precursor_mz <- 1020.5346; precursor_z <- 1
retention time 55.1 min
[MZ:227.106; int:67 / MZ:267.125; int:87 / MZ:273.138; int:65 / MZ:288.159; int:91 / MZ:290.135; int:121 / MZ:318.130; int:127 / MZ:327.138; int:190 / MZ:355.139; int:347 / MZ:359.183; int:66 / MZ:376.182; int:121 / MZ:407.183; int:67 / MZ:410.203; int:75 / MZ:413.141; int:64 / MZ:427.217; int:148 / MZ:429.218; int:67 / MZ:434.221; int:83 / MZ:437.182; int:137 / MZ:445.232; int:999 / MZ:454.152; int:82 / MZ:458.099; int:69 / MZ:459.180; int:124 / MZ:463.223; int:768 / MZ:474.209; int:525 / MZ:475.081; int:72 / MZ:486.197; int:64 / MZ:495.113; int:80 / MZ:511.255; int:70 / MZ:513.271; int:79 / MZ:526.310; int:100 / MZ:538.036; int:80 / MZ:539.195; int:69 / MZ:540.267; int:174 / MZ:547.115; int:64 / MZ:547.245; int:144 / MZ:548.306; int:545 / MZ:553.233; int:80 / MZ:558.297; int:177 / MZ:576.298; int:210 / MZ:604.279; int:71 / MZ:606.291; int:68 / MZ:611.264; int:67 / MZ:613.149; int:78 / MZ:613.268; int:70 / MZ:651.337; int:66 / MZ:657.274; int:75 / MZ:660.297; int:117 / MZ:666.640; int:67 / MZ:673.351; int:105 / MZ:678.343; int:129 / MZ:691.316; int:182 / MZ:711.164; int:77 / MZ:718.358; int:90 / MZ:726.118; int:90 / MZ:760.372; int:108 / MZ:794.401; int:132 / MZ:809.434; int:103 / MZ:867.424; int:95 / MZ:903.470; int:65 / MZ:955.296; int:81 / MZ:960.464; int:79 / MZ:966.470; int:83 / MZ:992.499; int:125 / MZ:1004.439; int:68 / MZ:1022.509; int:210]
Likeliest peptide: FLSDIPETV
How sure: 65%
Close rivals: YLADLPTLD, probability 35%
The evidence is split between these peptides.
Annotation, taking the likeliest candidate:
y4-18: 427.217
y4: 445.232
b4: 463.223
a5: 548.306
y5: 558.297
b5: 576.298
b6: 673.351
y7: 760.372
b8: 903.470

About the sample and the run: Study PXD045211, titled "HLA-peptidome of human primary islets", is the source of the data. Material from Homo sapiens was analysed. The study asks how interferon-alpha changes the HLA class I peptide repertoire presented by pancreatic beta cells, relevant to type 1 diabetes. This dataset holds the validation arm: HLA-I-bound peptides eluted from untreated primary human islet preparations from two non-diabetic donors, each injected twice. Recorded for this sample: material: pancreatic islets; clinical group: non-diabetic donor; treatment: none (untreated); extract: HLA class I-bound peptides (W6/32 immunoprecipitation). Which protease was used? None; the peptides were measured undigested. The instrument in this experiment was timsTOF SCP.